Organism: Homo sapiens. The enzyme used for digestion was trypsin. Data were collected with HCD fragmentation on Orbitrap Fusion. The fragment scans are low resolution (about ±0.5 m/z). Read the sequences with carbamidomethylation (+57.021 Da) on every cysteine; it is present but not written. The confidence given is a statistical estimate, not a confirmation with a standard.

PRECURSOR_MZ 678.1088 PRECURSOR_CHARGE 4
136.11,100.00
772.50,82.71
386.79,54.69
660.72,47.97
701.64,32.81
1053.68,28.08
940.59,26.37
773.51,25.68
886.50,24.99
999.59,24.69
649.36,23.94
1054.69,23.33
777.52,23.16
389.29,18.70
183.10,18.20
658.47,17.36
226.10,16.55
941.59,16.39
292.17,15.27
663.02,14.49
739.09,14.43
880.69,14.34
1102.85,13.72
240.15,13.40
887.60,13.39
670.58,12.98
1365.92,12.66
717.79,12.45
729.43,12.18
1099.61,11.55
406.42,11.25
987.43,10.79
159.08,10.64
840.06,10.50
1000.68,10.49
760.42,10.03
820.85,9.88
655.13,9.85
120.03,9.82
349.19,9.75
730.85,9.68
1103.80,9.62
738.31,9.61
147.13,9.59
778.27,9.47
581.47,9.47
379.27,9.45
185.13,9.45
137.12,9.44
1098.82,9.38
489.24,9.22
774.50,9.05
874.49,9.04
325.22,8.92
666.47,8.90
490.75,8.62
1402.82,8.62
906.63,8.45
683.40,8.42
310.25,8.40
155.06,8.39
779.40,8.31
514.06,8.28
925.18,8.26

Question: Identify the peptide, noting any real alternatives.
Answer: FPQYLQYLYQGPIVLNPWDQVK
P(correct): 99%

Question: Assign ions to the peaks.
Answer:
  136.11 imm(Y)
  772.50 y6
  386.79 y6(2+)
  701.64 b11(2+)
  1053.68 b8
  940.59 b7
  773.51 y6 isotope
  886.50 y7
  999.59 y8
  649.36 b5
  1054.69 b8 isotope
  777.52 b6
  941.59 b7 isotope
  887.60 y7 isotope
  1365.92 y12
  159.08 imm(W)
  1000.68 y8 isotope
  760.42 b6-NH3
  655.13 y11(2+)
  147.13 y1
  1098.82 y9
  489.24 y4
  683.40 y12(2+)

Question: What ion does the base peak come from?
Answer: The ion at m/z 136.11 is imm(Y), corresponding to the immonium ion of tyrosine.